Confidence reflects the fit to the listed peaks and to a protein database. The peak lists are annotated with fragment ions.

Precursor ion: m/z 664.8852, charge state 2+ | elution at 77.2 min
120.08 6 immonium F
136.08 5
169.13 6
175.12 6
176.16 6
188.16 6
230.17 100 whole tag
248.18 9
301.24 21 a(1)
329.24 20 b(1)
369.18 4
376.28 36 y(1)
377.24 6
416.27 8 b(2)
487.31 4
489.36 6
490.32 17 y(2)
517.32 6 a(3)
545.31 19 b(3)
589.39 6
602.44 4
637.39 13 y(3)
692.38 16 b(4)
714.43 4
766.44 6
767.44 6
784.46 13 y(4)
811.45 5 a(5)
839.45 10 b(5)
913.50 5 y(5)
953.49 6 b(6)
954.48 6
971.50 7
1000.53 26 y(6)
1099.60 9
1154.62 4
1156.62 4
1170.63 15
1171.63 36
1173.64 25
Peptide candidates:
1) (tmt)-VSEFFNK(tmt) - 0.99
PTMs: a TMT 6/10/11-plex tag on the N-terminus and a TMT 6/10/11-plex tag on K7 | Theoretical neutral mass: 1327.7542 Da | Precursor error: +1.3 ppm | Intensity explained: 63% | Cleavages seen: 6 of 6 | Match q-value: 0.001 | From protein: LD27322p (Dmel\CG6005, Q9VE12) | Protein positions: 107-113 | Organism: Drosophila melanogaster | Stretches of unproven order: none

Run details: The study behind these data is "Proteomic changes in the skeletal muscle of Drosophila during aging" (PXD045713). The sample was sourced from Drosophila melanogaster. Conditions of this sample: run type: fraction series; strain: w1118; material: thorax (skeletal muscle), male; mixed conditions: age 1 week and 8 weeks; fraction: 7. Proteins were subjected to digestion with trypsin. MS2 spectra: HCD, acquired on Orbitrap Fusion.